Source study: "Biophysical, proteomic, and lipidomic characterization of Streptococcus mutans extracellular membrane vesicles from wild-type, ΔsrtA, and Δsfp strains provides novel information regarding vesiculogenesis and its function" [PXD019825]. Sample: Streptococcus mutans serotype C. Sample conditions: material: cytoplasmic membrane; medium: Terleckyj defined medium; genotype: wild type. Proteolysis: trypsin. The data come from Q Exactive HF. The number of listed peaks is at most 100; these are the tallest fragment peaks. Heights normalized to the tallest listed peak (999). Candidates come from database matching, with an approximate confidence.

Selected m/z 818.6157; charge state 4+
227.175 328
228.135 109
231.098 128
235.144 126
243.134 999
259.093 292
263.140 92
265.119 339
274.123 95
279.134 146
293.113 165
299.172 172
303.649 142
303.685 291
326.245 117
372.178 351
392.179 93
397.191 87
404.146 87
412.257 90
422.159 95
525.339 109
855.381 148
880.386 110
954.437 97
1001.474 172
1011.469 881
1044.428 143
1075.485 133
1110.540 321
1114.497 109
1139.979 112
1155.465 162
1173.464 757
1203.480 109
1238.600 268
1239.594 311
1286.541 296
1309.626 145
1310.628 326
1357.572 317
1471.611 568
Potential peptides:
1) IEEYVETEEHEEGLINAIEEERHEEES: 0.90
Chemical formula: C137H207N35O58
Share of listed intensity explained: 42%
Species: Streptococcus mutans
Measured neutral mass: 3270.434 Da
Peak assignments: b2 at 243.134, internal INA at 299.172, b3 at 372.178, internal EYV at 392.179, internal LINA at 412.257, y8 at 1044.428, y18^2+ at 1075.485, b19^2+ at 1114.497, y9-18 at 1155.465, y9 at 1173.464, y10 at 1286.541, y11 at 1357.572, y12 at 1471.611